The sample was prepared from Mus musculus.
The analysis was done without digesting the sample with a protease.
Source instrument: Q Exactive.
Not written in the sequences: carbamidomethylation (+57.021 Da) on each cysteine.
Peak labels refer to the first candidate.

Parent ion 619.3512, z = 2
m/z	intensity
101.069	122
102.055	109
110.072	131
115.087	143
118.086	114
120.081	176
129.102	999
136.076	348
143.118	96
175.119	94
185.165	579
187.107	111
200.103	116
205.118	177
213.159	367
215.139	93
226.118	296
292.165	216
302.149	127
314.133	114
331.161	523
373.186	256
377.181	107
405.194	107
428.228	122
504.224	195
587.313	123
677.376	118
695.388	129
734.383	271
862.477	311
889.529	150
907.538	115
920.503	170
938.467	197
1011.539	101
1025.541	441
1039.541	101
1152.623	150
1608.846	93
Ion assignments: 331.161 -> y_3 +PQS, 587.313 -> y_5 +KQ, 734.383 -> y_6 +F, 862.477 -> y_7 +K, 1025.541 -> y_8 +Y, 213.159 -> b_2 +VL, 907.538 -> b_7, 314.133 -> y_3-NH3, 889.529 -> b_7-H2O, 185.165 -> a_2, 226.118 -> int(QP), 292.165 -> int(YK), 101.069 -> imm Q, 120.081 -> imm F, 136.076 -> imm Y
Peptide call: VLYKFKQPQS - very high
Elemental formula: C59H92N14O15; Monoisotopic mass: 1236.6867 Da; Bond coverage: 5 of 9; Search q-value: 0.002; Protein match: Amine oxidase [flavin-containing] A (Maoa, Q64133); Position in protein: 517-526; Organism: Mus musculus; Precursor neutral mass: 1236.688 Da